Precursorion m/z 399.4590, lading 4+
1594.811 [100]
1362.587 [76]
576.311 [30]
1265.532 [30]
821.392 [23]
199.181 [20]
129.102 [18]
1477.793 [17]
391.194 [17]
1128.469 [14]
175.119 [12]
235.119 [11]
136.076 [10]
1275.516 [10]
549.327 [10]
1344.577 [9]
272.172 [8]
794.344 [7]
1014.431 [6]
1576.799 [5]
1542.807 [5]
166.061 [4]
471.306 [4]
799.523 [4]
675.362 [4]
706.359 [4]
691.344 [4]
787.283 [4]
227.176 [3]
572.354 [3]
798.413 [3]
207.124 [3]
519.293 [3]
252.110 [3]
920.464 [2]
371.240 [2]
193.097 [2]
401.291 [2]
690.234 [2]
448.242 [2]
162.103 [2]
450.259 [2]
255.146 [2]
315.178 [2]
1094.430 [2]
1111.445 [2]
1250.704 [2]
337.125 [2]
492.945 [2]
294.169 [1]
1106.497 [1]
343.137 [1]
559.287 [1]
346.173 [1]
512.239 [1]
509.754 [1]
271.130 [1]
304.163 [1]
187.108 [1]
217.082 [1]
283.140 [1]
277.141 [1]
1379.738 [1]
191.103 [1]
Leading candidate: HRSPVEDVCTAKPR [highly likely, 90%]
PTMs: none
From protein: Antithrombin-III (SERPINC1, P41361)
Termini: one end was not made by the enzyme
Residues whose order the peaks leave open: H1-R2, A11-K12
Assigned peaks: 1594.811 = prec+, 821.392 = b7+, 175.119 = y1+, 272.172 = y2+, 471.306 = y4+, 675.362 = y6+, 706.359 = b6+, 572.354 = y5+, 920.464 = b8+, 255.146 = y2-NH3+, 294.169 = b2+, 559.287 = y10++, 512.239 = b9++, 509.754 = y9++, 277.141 = b2-NH3+, 191.103 = b3++

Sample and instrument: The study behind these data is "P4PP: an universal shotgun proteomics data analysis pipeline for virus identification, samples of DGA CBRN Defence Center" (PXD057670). A shotgun proteomics data analysis pipeline and database were developed to identify human-infectious virus species from proteomic data. For evaluation, supernatants of Vero cell cultures infected with three Togaviridae (Rio Negro, Sindbis and Pixuna virus) and a negative sample were analysed. Sample conditions: strain: Vero; material: cell culture supernatant; extract: SP3 bead-based trypsin digest. The proteins underwent trypsin digestion. MS used: Q Exactive.